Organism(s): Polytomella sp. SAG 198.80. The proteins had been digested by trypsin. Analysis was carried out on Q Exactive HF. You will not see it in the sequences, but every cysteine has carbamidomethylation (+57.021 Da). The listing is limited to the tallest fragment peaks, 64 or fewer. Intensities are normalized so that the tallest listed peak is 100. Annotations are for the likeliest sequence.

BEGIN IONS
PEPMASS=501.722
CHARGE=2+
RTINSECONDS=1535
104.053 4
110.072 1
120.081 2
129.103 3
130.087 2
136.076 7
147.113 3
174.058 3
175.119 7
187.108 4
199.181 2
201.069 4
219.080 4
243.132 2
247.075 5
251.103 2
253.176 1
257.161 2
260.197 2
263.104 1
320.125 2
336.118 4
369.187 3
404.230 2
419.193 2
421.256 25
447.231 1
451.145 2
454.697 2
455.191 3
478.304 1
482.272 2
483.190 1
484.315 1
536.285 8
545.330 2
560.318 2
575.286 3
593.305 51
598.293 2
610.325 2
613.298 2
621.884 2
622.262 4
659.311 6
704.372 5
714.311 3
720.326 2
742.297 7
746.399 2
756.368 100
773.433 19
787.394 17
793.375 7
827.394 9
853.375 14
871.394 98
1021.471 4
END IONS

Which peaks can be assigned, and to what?
y1 175.119; y3 421.256; y4 536.285; y5 593.305; y6 756.368; y7 871.394; b2 247.075; y2-NH3 257.161; y3-NH3 404.230; a2 219.080; int(DF) 263.104; int(GDF) 320.125; int(DYG) 336.118; int(GDFV) 419.193; int(DYGD) 451.145; int(YGDF) 483.190; imm. M 104.053; imm. F 120.081; imm. Y 136.076

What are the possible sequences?
MDYGDFVR (confidence 99%)